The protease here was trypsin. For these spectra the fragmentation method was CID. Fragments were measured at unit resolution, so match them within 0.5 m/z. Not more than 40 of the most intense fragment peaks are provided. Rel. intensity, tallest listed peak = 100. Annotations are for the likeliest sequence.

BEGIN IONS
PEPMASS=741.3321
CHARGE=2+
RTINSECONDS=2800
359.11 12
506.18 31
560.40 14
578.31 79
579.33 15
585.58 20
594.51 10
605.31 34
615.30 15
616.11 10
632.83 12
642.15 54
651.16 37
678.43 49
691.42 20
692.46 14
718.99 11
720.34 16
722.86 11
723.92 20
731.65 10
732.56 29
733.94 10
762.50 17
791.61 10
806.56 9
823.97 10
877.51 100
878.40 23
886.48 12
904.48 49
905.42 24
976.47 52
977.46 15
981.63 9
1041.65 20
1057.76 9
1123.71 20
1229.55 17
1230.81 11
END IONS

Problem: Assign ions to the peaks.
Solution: 578.31 y5 | 691.42 y6 | 762.50 y7 | 877.51 y8 | 976.47 y9 | 1123.71 y10 | 359.11 b4 | 506.18 b5 | 605.31 b6 | 720.34 b7 | 791.61 b8 | 904.48 b9 | 1041.65 b10 | 1229.55 b12 | 651.16 b13^2 | 560.40 y5-18 | 886.48 b9-18 | 732.56 prec-18^2 | 579.33 y5 iso1 | 878.40 y8 iso1 | 905.42 b9 iso1 | 977.46 y9 iso1

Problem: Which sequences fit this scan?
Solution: GDADFVDAIHTSAY [secure]

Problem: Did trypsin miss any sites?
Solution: No site was missed.

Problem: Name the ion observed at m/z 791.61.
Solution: At m/z 791.61 the ion is b8, which denotes the first 8 residues (GDADFVDA), charge 1+.

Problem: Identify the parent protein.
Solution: Vitellogenin-2 (Yp2, P02844), residues 302 to 315 (shared; other genes: 1).